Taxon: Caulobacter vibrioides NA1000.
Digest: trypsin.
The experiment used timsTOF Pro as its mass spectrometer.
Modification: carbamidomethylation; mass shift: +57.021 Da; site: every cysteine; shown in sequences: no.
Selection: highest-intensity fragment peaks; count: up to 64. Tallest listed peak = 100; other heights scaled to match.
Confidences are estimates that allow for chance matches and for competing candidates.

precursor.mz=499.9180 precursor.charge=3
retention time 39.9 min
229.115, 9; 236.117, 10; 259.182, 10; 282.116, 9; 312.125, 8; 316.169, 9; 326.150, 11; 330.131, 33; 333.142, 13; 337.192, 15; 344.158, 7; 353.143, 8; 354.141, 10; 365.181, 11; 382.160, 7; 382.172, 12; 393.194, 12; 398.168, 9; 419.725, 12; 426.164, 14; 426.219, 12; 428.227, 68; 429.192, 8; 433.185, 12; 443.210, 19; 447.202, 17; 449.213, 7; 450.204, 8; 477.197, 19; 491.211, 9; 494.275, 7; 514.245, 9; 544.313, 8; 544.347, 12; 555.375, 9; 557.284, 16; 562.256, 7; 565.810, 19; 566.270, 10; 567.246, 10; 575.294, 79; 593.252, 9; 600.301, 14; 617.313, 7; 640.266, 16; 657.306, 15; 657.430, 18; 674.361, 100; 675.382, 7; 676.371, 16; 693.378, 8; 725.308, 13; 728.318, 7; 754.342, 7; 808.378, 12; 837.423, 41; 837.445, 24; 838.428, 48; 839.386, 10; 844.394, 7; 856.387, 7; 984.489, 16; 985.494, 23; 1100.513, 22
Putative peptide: ALDVDFYVFSGHK
Estimated confidence: 0.99
Elemental formula: C71H100N16O20; Precursor mass error: +1.5 ppm; Matched intensity: 41%; Bonds covered: 6 of 12; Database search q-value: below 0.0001; Protein match: Cysteine desulfurase (CCNA_01936, A0A0H3CAQ0); Location: 216-228
What each peak is:
int(DVD)	330.131
int(DFY)	426.164
y4	428.227
int(LDVD)	443.210
int(DVDF)	477.197
b5	514.245
y5-H2O	557.284
y5	575.294
y11(2+)	657.306
y6	674.361
y7	837.423
y8	984.489